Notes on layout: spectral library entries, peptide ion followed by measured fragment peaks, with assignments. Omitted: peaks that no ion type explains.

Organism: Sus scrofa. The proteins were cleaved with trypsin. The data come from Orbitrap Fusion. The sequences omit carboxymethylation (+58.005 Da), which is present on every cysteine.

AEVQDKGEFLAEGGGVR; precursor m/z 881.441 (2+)
175.12 15 y1
201.09 19 b2
300.16 14 b3
445.26 21 y5
543.24 15 b5
723.37 19 y14-NH3²⁺
781.40 29 y15²⁺
781.90 46 y15²⁺ iso1
872.93 21 precursor-NH3²⁺
905.49 22 y9
1091.55 100 y11
1219.65 17 y12
1334.67 21 y13
ID confidence: 99%